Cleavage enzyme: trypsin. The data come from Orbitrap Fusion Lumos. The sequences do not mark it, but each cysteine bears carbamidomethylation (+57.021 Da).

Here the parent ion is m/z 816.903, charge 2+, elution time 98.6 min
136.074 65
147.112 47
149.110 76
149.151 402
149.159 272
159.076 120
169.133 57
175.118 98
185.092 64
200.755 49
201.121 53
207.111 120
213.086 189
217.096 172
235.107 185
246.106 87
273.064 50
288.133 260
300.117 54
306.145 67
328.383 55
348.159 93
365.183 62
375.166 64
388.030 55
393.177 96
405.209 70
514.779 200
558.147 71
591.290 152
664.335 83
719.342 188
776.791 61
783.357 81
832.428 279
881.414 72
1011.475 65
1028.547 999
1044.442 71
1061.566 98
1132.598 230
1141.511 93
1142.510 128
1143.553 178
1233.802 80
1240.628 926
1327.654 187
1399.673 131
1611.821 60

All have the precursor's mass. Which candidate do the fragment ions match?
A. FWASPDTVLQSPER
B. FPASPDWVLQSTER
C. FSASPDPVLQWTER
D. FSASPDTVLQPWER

FSASPDPVLQWTER, labeled C.

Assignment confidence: firm, 99%
Peak annotations: 175.12 is y1, 405.21 is y3, 591.29 is y4, 719.34 is y5, 832.43 is y6, 1028.55 is y8, 514.78 is y8++, 1240.63 is y10, 1327.65 is y11, 664.34 is y11++, 235.11 is b2, 306.15 is b3, 393.18 is b4, 217.10 is b2-H2O, 288.13 is b3-H2O, 375.17 is b4-H2O, 783.36 is b8-H2O, 207.11 is a2, 365.18 is a4, 159.08 is internal SA, 185.09 is internal SP, 213.09 is internal PD, 246.11 is internal SAS, 300.12 is internal SPD